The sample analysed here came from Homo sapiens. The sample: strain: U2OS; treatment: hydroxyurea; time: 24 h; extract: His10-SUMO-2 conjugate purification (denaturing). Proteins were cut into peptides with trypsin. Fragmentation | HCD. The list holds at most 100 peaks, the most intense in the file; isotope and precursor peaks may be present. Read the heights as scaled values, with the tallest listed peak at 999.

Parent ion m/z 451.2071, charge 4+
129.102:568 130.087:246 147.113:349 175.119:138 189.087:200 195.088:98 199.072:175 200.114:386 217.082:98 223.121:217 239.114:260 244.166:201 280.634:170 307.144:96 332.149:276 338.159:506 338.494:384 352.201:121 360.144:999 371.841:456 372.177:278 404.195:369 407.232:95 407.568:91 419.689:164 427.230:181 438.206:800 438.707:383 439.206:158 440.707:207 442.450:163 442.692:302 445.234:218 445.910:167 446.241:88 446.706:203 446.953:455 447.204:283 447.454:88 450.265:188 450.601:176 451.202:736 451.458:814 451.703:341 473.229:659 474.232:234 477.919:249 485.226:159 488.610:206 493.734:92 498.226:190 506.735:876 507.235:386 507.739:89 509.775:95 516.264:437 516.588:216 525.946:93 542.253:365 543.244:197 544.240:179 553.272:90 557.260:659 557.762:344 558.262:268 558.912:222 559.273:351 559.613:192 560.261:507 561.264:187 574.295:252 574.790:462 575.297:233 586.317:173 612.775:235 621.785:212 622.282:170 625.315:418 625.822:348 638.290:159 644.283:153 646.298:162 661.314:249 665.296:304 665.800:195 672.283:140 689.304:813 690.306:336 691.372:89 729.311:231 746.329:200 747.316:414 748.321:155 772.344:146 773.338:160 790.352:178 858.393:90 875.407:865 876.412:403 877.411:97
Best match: (carb)-RC(cam)LSETHGEREPC(cam)K
ID confidence: high
Formula: C70H116N26O26S2
Monoisotopic mass: 1800.7996 Da
Mass error: -0.1 ppm
Matched intensity: 61%
From protein: E3 SUMO-protein ligase CBX4 (CBX4, O00257)
Protein positions: 412-425
Stretches of unproven order: G8-E11
Marked peaks: {"129.102": "y1-H2O", "130.087": "y1-NH3", "147.113": "y1", "189.087": "int. SE-CO", "195.088": "int. HG", "199.072": "int. SE-H2O", "200.114": "b1", "217.082": "int. SE", "239.114": "int. TH", "280.634": "b4++", "307.144": "y2", "332.149": "a2", "338.159": "y8+++", "338.494": "y8+++ isotope", "360.144": "b2", "371.841": "y9+++", "372.177": "y9+++ isotope", "404.195": "y3", "438.206": "y7++", "438.707": "y7++ isotope", "439.206": "y7++ 2nd isotope", "445.234": "a3", "446.241": "a3 isotope", "446.706": "precursor-H2O++++", "446.953": "precursor-NH3++++", "447.204": "precursor-NH3++++ isotope", "447.454": "precursor-NH3++++ 2nd isotope", "473.229": "b3", "474.232": "b3 isotope", "498.226": "y8-NH3++", "506.735": "y8++", "507.235": "y8++ isotope", "507.739": "y8++ 2nd isotope", "542.253": "b4-H2O", "557.260": "y9++", "557.762": "y9++ isotope", "558.262": "y9++ 2nd isotope", "560.261": "b4", "561.264": "b4 isotope", "612.775": "y10-H2O++", "621.785": "y10++", "622.282": "y10++ isotope", "665.296": "y11++", "665.800": "y11++ isotope", "672.283": "b5-NH3", "689.304": "b5", "690.306": "b5 isotope", "772.344": "b6-H2O", "790.352": "b6", "875.407": "y7", "876.412": "y7 isotope", "877.411": "y7 2nd isotope"}